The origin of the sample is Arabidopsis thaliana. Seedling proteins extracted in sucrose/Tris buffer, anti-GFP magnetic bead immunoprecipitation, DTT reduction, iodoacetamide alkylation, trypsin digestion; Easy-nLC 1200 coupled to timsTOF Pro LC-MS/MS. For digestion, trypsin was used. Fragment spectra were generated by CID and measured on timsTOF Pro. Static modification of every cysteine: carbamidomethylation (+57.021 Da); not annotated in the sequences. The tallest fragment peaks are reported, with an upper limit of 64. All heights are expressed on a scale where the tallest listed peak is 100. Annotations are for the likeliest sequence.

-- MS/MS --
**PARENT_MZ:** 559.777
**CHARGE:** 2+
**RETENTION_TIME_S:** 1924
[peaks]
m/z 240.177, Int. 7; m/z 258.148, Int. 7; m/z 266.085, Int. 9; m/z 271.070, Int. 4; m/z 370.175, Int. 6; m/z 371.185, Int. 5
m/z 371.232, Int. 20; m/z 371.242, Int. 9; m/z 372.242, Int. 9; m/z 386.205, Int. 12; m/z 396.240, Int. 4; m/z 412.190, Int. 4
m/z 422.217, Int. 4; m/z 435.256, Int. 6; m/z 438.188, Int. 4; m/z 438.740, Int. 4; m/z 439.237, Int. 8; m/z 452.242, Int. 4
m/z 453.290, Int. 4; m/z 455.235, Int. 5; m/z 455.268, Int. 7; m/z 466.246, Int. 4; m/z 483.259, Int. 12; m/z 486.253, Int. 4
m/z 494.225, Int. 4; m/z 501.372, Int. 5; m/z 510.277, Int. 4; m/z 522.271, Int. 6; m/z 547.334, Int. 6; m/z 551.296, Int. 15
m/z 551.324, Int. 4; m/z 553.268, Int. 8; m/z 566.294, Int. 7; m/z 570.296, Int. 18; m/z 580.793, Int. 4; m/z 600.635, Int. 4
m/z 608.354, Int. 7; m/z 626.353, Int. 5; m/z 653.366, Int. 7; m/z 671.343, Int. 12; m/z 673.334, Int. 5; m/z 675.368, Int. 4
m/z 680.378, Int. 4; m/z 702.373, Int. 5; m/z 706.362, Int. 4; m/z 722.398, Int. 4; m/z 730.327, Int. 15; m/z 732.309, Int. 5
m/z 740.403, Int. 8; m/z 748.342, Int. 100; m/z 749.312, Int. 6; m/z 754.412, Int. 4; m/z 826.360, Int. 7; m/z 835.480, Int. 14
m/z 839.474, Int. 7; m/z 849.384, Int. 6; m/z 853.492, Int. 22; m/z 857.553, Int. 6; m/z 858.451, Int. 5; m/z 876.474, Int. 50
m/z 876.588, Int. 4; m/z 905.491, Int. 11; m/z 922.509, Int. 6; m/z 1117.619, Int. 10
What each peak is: {"int GVT": 258.148, "y2": 266.085, "int PGTN": 370.175, "b4": 371.232, "int GTNL": 386.205, "int PGTNL": 483.259, "int PGTNLS": 570.296, "b7-H2O": 608.354, "b7": 626.353, "b8-H2O": 722.398, "y7-H2O": 730.327, "b8": 740.403, "y7": 748.342, "b9-H2O": 835.480, "y8": 849.384, "b9": 853.492, "b10-H2O": 922.509}
Call: LGVTPGTNLSC
Assignment confidence: very high
Share of listed intensity explained: 46%
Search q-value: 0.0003
Precursor neutral mass: 1117.539 Da
Order not shown by the fragments: L1-V3, P5-T7, S10-C11